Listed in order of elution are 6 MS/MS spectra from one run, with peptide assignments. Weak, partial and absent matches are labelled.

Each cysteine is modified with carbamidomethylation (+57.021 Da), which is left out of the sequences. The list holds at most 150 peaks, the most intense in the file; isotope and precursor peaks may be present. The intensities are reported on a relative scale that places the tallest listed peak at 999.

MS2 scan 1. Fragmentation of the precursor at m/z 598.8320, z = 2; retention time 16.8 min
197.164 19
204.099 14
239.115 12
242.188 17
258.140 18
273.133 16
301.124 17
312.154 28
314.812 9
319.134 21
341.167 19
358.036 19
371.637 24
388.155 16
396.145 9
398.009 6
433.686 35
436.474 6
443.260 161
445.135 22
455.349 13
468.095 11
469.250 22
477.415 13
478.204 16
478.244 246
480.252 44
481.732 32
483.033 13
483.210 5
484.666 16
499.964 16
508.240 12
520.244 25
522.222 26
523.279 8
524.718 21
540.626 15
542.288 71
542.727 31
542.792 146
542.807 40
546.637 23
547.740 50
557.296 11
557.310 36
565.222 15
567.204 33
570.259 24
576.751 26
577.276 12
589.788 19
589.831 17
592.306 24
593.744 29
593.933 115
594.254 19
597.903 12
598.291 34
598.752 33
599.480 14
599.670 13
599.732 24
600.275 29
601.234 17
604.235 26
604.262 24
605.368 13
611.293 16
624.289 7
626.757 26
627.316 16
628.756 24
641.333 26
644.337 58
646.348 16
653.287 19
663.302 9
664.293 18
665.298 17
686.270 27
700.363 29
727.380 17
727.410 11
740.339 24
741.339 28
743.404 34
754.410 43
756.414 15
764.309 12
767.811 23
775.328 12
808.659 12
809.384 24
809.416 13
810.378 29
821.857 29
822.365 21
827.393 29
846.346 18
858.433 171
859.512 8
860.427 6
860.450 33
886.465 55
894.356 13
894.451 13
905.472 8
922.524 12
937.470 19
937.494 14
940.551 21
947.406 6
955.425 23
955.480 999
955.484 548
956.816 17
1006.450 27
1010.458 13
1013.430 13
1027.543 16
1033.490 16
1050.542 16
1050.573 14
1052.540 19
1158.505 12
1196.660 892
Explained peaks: 443.26 -> y4; 557.31 -> y5; 644.34 -> y6; 743.40 -> y7; 858.43 -> y8; 955.48 -> y9; 478.24 -> y9^2+; 542.29 -> y10^2+; 242.19 -> b2; 754.41 -> b7; 1050.54 -> b10; 258.14 -> y2-17; 627.32 -> y6-17; 937.47 -> y9-18; 469.25 -> y9-18^2+; 905.47 -> b9-17; 589.83 -> precursor-18^2+; 1196.66 -> precursor; 312.15 -> PDV internal
Top hit: IKPDVSNPAQK (confidence 99%)
Theoretical neutral mass: 1195.6561 Da
Precursor error: -5.5 ppm
Explained intensity: 42%
Neutral mass: 1195.649 Da

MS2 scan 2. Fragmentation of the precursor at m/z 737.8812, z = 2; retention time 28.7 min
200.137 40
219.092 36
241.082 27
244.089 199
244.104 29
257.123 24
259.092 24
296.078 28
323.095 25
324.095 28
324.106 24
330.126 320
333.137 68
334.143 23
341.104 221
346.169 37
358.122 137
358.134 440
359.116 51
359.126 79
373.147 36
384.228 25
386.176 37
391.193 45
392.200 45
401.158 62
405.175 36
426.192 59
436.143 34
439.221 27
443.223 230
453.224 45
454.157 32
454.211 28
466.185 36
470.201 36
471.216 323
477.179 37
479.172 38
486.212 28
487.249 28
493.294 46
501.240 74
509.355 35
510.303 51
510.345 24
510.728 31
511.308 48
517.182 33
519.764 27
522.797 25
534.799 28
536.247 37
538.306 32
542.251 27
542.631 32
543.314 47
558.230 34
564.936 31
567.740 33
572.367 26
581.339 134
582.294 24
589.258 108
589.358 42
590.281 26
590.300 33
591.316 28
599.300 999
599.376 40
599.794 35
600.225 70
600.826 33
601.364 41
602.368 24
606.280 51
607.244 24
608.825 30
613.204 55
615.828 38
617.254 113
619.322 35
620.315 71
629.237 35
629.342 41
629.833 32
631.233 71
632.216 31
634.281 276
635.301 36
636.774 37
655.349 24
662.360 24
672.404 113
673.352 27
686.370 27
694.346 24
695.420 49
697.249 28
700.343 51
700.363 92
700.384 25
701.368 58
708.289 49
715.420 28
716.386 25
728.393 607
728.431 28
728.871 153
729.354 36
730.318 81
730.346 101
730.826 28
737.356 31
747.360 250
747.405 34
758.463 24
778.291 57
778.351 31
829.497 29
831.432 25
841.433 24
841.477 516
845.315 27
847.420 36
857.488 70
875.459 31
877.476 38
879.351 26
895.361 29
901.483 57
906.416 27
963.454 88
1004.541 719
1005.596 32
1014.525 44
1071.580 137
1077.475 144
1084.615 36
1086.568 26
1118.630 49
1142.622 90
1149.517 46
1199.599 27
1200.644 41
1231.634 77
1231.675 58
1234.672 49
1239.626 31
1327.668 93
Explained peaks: 333.14 -> y4; 728.39 -> y8; 841.48 -> y9; 1004.54 -> y10; 1231.68 -> y12; 244.09 -> b2; 358.13 -> b3; 471.22 -> b4; 634.28 -> b5; 747.36 -> b6; 875.46 -> b7; 1071.58 -> b9; 1142.62 -> b10; 582.29 -> y7-18; 341.10 -> b3-17; 617.25 -> b5-17; 730.35 -> b6-17; 591.32 -> b11-18^2+; 1239.63 -> b12-17; 620.32 -> b12-17^2+; 655.35 -> b13-18^2+; 443.22 -> a4; 728.87 -> precursor-18^2+; 729.35 -> precursor-17^2+; 257.12 -> AGGA internal; 391.19 -> NLY internal; 334.14 -> y4 M+1
Top hit: DQNLYIKPVAGGAE (confidence 99%)
Theoretical neutral mass: 1473.7464 Da
Precursor error: +1.0 ppm
Explained intensity: 43%
Neutral mass: 1473.748 Da

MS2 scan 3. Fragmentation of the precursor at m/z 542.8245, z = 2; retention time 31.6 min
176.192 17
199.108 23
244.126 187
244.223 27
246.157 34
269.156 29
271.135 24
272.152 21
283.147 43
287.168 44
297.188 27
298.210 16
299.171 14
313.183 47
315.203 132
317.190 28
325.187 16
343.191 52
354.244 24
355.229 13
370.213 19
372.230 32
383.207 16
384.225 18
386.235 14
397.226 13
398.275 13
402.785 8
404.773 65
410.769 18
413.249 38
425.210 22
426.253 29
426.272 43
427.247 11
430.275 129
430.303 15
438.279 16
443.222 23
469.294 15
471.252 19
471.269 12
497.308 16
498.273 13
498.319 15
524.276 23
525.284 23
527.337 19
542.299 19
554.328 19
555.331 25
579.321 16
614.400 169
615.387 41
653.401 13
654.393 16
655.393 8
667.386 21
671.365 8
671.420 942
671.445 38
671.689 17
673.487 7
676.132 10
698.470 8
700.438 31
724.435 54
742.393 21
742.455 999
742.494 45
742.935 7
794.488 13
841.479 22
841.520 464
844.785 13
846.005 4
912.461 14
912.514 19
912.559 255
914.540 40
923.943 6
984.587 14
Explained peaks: 246.16 -> y2; 317.19 -> y3; 430.28 -> y4; 614.40 -> y6; 671.42 -> y7; 742.46 -> y8; 841.52 -> y9; 912.56 -> y10; 244.13 -> b3; 343.19 -> b4; 471.25 -> b6; 413.25 -> y4-17; 654.39 -> y7-17; 325.19 -> b4-18; 524.28 -> b7-18; 315.20 -> a4; 298.21 -> AIL internal; 299.17 -> AVAG internal; 313.18 -> AAVA internal; 655.39 -> y7-17 M+1
Top hit: TAAVAGAILAAR (confidence 99%)
Theoretical neutral mass: 1083.6400 Da
Precursor error: -5.2 ppm
Explained intensity: 73%
Neutral mass: 1083.634 Da

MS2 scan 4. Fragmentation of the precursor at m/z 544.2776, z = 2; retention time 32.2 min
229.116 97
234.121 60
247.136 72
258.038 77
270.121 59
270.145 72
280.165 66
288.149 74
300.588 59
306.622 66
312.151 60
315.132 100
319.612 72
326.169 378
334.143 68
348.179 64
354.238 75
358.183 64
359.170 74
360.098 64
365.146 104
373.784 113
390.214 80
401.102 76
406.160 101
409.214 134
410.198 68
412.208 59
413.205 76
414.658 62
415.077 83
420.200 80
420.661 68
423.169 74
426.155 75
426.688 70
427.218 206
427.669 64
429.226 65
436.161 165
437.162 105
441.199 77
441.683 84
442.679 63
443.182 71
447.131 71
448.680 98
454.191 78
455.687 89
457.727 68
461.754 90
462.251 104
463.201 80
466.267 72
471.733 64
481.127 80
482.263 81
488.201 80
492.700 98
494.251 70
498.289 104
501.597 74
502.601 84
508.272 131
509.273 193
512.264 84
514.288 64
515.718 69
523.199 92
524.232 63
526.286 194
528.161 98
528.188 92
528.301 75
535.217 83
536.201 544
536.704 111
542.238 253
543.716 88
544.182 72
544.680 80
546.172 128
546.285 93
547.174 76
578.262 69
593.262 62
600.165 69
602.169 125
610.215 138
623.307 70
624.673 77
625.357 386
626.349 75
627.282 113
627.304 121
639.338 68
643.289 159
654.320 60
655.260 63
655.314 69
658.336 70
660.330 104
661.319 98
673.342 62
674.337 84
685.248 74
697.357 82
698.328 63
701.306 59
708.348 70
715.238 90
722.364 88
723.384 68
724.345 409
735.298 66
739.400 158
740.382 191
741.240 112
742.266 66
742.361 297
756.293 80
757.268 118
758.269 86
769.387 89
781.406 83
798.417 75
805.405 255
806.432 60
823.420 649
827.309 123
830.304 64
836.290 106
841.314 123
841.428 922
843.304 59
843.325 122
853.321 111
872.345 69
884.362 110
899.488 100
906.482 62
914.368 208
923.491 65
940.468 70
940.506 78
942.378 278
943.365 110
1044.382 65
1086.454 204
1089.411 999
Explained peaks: 348.18 -> y3; 463.20 -> y4; 673.34 -> y6; 512.26 -> b5; 625.36 -> b6; 740.38 -> b7; 841.43 -> b8; 940.51 -> b9; 229.12 -> y2-18; 494.25 -> b5-18; 722.36 -> b7-18; 823.42 -> b8-18
Top hit: VVTDPIDTVE (confidence 98%)
Theoretical neutral mass: 1086.5445 Da
Precursor error: -3.5 ppm
Explained intensity: 16%
Neutral mass: 1086.541 Da

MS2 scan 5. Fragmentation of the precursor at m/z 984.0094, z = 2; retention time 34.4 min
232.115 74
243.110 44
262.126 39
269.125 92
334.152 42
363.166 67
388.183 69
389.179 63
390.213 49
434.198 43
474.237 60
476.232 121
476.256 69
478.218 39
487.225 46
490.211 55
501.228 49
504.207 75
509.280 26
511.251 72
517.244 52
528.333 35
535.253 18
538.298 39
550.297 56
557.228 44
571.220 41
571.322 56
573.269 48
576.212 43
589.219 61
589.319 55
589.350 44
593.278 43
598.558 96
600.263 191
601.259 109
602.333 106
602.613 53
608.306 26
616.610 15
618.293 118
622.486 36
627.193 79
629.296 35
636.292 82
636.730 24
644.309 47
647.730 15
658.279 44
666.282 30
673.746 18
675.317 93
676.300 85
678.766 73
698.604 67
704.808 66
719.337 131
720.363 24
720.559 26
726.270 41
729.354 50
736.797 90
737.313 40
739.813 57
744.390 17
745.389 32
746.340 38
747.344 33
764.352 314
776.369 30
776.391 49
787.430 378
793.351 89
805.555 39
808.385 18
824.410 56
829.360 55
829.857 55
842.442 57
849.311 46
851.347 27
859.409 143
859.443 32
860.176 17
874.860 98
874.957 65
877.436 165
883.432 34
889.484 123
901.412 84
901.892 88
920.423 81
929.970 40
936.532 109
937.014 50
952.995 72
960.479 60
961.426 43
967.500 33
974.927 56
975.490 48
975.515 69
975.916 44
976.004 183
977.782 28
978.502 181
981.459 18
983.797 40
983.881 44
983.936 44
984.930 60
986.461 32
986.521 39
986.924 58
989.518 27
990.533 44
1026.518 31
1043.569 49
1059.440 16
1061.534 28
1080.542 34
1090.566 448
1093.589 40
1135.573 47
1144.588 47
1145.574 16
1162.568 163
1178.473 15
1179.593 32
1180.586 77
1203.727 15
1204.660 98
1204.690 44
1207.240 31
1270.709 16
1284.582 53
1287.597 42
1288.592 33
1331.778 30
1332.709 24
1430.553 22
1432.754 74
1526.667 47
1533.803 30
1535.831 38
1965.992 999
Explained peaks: 589.32 -> y5; 787.43 -> y7; 989.52 -> y9; 1090.57 -> y10; 602.33 -> y11^2+; 1432.75 -> y14; 1533.80 -> y15; 874.96 -> y17^2+; 434.20 -> b4; 535.25 -> b5; 636.29 -> b6; 764.35 -> b8; 877.44 -> b9; 978.50 -> b10; 1180.59 -> b12; 571.32 -> y5-18; 517.24 -> b5-18; 618.29 -> b6-18; 675.32 -> b7-18; 676.30 -> b7-17; 746.34 -> b8-18; 859.41 -> b9-18; 960.48 -> b10-18; 1061.53 -> b11-18; 1162.57 -> b12-18; 975.49 -> precursor-17^2+; 363.17 -> FNT internal; 747.34 -> b8-18 M+1
Top hit: AFNTTTGAITTTPTISDVR (confidence 99%)
Theoretical neutral mass: 1966.0007 Da
Precursor error: +1.8 ppm
Explained intensity: 30%
Neutral mass: 1966.004 Da

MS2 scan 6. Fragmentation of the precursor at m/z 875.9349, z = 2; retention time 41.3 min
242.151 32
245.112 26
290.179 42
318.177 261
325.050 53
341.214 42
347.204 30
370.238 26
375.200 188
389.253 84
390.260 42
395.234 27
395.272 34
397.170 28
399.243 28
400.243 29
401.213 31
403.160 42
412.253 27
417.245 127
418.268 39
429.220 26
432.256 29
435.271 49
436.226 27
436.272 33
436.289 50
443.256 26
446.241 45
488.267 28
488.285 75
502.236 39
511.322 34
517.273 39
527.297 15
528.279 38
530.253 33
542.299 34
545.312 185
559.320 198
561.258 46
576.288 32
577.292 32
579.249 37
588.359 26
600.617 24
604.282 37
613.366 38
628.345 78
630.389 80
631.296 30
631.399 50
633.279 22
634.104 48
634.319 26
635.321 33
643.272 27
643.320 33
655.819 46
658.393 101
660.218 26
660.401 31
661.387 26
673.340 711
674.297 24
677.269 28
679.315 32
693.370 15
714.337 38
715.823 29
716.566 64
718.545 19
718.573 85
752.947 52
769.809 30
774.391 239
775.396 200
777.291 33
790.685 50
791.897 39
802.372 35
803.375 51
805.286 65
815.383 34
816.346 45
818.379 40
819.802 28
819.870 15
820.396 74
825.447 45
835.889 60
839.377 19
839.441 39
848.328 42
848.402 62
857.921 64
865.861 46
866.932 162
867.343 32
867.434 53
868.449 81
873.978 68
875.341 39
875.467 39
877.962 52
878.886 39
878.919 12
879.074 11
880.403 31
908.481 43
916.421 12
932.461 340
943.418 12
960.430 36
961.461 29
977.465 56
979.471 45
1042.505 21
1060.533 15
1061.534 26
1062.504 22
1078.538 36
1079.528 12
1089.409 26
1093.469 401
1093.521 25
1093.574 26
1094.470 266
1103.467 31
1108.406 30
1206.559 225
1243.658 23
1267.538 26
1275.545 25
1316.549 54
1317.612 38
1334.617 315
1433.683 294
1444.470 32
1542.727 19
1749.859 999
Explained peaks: -
Top hit: no confident match
Neutral mass: 1749.855 Da

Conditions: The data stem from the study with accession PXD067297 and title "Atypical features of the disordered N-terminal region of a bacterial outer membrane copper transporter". The analysed material came from Caulobacter vibrioides NA1000. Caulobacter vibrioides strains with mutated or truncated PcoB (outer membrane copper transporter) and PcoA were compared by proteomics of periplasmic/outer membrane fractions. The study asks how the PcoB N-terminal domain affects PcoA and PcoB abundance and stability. The sample: strain: NA1000; medium: PYE. The sample was digested using trypsin. Run on timsTOF Pro.